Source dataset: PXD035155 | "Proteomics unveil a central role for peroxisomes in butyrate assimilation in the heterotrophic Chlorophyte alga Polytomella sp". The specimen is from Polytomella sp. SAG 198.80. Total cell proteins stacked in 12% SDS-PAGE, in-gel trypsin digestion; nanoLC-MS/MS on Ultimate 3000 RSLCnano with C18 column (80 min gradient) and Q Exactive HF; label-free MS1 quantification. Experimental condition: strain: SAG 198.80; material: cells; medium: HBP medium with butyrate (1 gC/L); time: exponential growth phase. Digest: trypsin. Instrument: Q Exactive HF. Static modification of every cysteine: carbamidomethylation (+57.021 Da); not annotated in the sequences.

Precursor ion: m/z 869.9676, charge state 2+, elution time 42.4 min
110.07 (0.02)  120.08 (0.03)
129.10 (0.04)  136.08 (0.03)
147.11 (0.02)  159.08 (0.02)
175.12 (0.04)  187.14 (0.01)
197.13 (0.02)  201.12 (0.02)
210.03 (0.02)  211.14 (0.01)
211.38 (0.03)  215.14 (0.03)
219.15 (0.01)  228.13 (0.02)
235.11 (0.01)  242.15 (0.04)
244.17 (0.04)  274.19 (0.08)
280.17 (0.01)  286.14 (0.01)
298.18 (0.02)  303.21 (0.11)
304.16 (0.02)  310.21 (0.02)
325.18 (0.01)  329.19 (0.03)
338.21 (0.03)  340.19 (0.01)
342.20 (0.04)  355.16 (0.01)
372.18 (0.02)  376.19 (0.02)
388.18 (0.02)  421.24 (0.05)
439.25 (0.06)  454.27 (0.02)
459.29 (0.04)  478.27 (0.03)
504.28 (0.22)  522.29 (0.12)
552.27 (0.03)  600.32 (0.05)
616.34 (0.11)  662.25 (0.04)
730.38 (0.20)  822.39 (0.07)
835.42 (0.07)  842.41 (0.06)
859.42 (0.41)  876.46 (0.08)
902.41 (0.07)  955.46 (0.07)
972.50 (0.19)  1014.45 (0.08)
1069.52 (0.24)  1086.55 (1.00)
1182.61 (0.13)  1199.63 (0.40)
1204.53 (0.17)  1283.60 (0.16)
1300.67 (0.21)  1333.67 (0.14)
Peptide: (-17.03)-QLLTTLNIENPTDKR
Posterior probability: 99%
Modified residues: cyclisation to pyroglutamate on the N-terminus | Theoretical neutral mass: 1737.9261 Da | Mass error: -3.1 ppm | Matched intensity: 65% | Bond coverage: 10 of 14 | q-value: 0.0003 | Source protein: MSP domain-containing protein (PPAR00522_LOCUS792, A0A7S0UMP2) | Residues: 22-36 | Precursor neutral mass: 1737.921 Da | Order taken from the database: Q1-L3, P11-D13
Annotated peaks: y1 = 175.12, int. LT-CO = 187.14, a2 = 197.13, int. LT = 215.14, int. LN = 228.13, y2 = 303.21, a3 = 310.21, b3 = 338.21, b4-H2O = 421.24, b4 = 439.25, b5-H2O = 522.29, y10++ = 600.32, y5 = 616.34, y6 = 730.38, y7-NH3 = 842.41, y7 = 859.42, y8-NH3 = 955.46, y8 = 972.50, y9-NH3 = 1069.52, y9 = 1086.55, y10-NH3 = 1182.61, y10 = 1199.63, y11 = 1300.67